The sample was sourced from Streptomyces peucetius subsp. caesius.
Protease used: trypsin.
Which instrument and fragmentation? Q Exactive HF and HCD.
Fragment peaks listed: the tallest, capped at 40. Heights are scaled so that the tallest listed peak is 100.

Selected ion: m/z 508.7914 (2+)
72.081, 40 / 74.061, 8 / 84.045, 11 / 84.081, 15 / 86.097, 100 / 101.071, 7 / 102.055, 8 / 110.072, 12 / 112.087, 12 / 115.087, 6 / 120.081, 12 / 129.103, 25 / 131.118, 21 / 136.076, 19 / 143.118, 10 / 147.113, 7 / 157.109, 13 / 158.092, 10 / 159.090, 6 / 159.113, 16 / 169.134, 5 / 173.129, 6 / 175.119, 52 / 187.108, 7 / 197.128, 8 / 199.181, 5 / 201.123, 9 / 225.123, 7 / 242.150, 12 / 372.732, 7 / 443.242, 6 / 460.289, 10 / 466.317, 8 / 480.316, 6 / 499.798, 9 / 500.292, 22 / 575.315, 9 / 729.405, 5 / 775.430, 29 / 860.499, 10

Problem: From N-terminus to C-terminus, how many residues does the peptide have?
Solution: Number of residues: 9.

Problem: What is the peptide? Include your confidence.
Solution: LQSLDLTAR, 0.99

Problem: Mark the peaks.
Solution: {"74.06": "imm(T)", "84.05": "imm(Q-17)", "86.10": "imm(L/I)", "101.07": "imm(Q)", "112.09": "imm(R-17)", "157.11": "y1-18", "158.09": "y1-17", "175.12": "y1", "225.12": "b2-17", "242.15": "b2", "443.24": "y8-18^2", "460.29": "y4", "575.32": "y5", "775.43": "y7"}

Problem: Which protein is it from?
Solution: LOG family protein (OGH68_26680, A0ABY6ICG4), residues 30 to 38.

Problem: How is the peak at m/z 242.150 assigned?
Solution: m/z 242.150 is b2: the first 2 residues (LQ), charge 1+.

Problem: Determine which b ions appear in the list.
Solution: b2.